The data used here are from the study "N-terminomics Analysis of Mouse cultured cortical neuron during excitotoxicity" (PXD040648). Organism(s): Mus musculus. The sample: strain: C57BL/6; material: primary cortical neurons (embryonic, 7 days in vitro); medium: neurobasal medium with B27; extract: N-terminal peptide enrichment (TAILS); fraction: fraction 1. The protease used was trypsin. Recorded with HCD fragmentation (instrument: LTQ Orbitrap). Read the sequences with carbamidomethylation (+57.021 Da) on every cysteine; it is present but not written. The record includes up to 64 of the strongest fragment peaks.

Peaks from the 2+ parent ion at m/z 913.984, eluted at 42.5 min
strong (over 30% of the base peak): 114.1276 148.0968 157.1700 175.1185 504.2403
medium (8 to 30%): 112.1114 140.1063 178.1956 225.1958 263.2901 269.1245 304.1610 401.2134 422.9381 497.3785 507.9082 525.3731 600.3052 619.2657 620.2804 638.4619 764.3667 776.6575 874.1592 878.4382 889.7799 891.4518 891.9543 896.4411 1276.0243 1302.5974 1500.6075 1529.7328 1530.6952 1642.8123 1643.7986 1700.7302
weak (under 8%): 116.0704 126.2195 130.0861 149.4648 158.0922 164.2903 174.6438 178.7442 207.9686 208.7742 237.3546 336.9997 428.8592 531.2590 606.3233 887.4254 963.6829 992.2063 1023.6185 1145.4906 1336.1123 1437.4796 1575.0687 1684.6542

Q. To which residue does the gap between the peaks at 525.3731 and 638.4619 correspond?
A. The step is 113.0888; leucine or isoleucine (L/I) has residue mass 113.0841 and matches it.

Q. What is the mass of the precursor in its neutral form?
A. 1825.953 Da; that is (m/z − 1.00728) times 2.

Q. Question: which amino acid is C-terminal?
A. Arginine (R).

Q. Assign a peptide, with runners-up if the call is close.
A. (+28.03)-K(+28.03)IQVLQQQADDAEER, very likely

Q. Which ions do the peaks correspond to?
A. a1 at 157.1700, y1-17 at 158.0922, y1 at 175.1185, y2 at 304.1610, a4 at 497.3785, y4 at 504.2403, b4 at 525.3731, y5 at 619.2657, b5 at 638.4619, y11 at 1302.5974, y13 at 1529.7328, y14 at 1642.8123